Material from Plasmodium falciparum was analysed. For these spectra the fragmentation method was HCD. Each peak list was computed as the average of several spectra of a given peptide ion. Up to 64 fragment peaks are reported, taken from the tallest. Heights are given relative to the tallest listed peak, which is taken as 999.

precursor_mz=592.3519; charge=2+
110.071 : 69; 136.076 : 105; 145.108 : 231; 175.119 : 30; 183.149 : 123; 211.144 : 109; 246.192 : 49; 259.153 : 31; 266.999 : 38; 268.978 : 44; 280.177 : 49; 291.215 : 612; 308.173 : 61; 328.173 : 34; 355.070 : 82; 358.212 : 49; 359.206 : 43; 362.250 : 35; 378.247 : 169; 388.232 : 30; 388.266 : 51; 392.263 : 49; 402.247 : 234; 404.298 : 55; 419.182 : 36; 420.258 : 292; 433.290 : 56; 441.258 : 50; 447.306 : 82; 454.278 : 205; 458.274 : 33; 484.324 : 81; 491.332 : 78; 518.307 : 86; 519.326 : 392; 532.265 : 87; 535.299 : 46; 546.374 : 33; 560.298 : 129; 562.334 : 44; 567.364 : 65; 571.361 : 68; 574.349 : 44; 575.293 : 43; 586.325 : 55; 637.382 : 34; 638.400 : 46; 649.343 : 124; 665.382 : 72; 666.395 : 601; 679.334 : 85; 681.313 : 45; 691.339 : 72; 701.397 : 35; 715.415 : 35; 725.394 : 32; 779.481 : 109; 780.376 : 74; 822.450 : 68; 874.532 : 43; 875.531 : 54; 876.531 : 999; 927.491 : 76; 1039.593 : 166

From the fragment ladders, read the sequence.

Given a precursor m/z of 592.3519 and a charge of 2+, the neutral mass equals 1182.689 Da.

y series, reading in from the C-terminus, initial value water plus a proton (19.018):
y1 291.215: +272.197 = K(+144.10)
y2 420.258: +129.043 = E
y3 519.326: +99.068 = V
y4 666.395: +147.069 = F
y5 779.481: +113.086 = L/I
y6 876.531: +97.050 = P
MH+ minus the last y ion: 307.17 = Y with the terminal +144.10

b ladder from the N-terminus, baseline proton = 1.007:
b1 308.173: +307.166 = Y with the terminal +144.10
b3 518.307: +210.134 = possibly L/I + P (order not shown)
b4 665.382: +147.075 = F
The gap from the last b ion to the whole peptide (MH+, less water) is 500.30, which corresponds to a gap of unknown composition

The matched sequence, (+144.10)-YPIFVEK(+144.10), has a theoretical mass of 1182.689 Da. These steps cannot tell L from I.

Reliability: 99%
Fragment ions: y_6 = 876.531; y_1 = 291.215; y_4 = 666.395; y_3 = 519.326; y_2 = 420.258; y_2-H2O = 402.247; intact tag = 145.108; int(PI-CO) = 183.149; int(PI) = 211.144; y_5 = 779.481; Y immonium = 136.076; b_3 = 518.307; b_4 = 665.382; b_1 = 308.173; int(PIFVE) = 586.325; int(PIF) = 358.212; a_1 = 280.177; a_4 = 637.382